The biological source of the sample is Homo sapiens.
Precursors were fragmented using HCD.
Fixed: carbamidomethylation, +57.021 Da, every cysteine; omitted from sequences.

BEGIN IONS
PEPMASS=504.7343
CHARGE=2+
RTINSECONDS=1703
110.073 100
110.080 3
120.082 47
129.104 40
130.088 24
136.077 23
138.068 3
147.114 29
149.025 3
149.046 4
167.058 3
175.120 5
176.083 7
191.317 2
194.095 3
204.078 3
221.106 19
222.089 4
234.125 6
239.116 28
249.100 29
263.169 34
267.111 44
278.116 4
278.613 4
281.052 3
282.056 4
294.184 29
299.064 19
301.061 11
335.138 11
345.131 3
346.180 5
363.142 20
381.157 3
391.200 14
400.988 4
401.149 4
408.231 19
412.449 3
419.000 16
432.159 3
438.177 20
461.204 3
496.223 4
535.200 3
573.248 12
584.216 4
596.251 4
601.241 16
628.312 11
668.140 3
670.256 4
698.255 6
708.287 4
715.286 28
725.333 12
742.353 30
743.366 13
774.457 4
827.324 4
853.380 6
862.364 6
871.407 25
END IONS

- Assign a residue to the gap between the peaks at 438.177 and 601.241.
  The interval measures 163.064 and matches tyrosine (Y), residue mass 163.063.

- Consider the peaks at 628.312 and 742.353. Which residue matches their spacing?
  The residue mass of asparagine (N) is 114.043, which matches the gap of 114.041.

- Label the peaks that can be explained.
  {"y1": 147.114, "y2": 294.184, "y3": 408.231, "y5": 628.312, "y6": 742.353, "y7": 871.407, "b2": 267.111, "b3": 381.157, "b4": 438.177, "b5": 601.241, "b6": 715.286, "b7": 862.364, "y1-H2O": 129.104, "y1-NH3": 130.088, "y3-NH3": 391.200, "y6-NH3": 725.333, "y7-H2O": 853.380, "b2-H2O": 249.100, "b3-H2O": 363.142, "b5-NH3": 584.216, "b6-NH3": 698.255, "a2": 239.116, "a5": 573.248, "parent-NH3(2+)": 496.223, "int. YN": 278.116, "int. NGY": 335.138, "imm. H": 110.073, "imm. F": 120.082, "imm. Y": 136.077}

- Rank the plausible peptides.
  HENGYNFK
Reliability: confident
Other candidates: -

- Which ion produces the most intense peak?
  What appears at m/z 110.073 is imm. H, namely the immonium ion of histidine.

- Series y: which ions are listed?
  y1, y2, y3, y5, y6 and y7.

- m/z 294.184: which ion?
  m/z 294.184 is identified as y2, representing the last 2 residues (FK), charge 1+.